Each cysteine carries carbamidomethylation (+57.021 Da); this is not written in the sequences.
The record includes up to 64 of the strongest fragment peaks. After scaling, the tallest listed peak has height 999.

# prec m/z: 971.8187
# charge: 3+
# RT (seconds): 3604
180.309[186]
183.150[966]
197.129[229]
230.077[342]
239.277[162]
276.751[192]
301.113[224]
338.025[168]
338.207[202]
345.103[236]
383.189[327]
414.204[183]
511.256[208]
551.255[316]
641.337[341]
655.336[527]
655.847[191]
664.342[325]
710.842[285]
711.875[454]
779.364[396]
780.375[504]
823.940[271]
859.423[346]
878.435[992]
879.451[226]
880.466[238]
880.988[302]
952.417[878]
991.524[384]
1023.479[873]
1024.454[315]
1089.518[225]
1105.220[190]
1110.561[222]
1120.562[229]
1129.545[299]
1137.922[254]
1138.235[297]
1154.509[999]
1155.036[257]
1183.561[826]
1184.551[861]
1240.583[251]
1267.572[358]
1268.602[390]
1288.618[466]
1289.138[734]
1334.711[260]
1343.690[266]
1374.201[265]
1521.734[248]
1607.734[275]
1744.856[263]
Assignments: 780.375 (y6), 952.417 (y8), 1023.479 (y9), 1154.509 (y10), 1267.572 (y11), 1607.734 (y15), 1744.856 (y16), 1155.036 (y21(2+)), 1183.561 (y22(2+)), 1288.618 (y24(2+)), 338.207 (b3), 823.940 (b16(2+)), 880.466 (b17(2+)), 197.129 (a2), 301.113 (int GDQ), 383.189 (int PIGD)
Sequence: (pyro)-QLLPIGDQIAHHSGPVIMAGDFNAWSR
Estimated confidence: fairly confident, 90%
PTMs: cyclisation to pyroglutamate on the N-terminus | Formula: C131H197N37O37S | Mass error: -1.7 ppm | Intensity explained: 36% | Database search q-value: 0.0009 | Species: Escherichia coli

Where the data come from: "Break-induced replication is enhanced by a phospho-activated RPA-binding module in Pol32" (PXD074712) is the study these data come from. Species listed for the study: Escherichia coli and Saccharomyces cerevisiae. Recorded for this sample: material: recombinant Trx-Pol32 RBM (aa 248-264) fusion protein expressed in E. coli; treatment: in vitro kinase reaction with TAP-tagged Cdc7. Enzymatic digestion was performed using trypsin. Instrument used: Orbitrap Exploris 480. Fragmentation used: HCD.